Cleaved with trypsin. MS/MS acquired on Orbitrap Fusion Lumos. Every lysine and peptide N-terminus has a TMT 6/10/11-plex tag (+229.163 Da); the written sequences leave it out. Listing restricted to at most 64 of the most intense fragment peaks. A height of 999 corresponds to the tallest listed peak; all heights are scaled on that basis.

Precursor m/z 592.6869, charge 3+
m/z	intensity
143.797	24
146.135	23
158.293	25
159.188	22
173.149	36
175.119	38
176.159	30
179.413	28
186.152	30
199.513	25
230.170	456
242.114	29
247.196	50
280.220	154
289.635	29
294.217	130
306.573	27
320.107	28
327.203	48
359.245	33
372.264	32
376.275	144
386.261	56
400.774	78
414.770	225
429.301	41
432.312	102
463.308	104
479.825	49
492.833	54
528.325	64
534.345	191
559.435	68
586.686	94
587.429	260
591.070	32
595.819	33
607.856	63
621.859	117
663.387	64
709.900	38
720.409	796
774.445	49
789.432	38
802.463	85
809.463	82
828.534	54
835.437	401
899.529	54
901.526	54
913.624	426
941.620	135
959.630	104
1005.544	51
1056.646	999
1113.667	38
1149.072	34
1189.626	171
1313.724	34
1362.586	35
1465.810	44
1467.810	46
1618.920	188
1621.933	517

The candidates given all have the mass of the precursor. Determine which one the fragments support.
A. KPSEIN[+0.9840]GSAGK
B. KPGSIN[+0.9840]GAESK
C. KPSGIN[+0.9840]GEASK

C, which is KPSGIN[+0.9840]GEASK.

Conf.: almost certain
Assignments: 230.170 [whole tag] | 242.114 [PSG internal] | 294.217 [b1 2+] | 376.275 [y1] | 386.261 [b3 2+] | 414.770 [b4 2+] | 463.308 [y2] | 534.345 [y3] | 559.435 [a1] | 586.686 [precursor-H2O 3+] | 587.429 [b1] | 621.859 [b8 2+] | 663.387 [y4] | 720.409 [y5] | 828.534 [b4] | 835.437 [y6] | 913.624 [a5] | 941.620 [b5] | 1005.544 [y8] | 1056.646 [b6] | 1113.667 [b7] | 1189.626 [y10]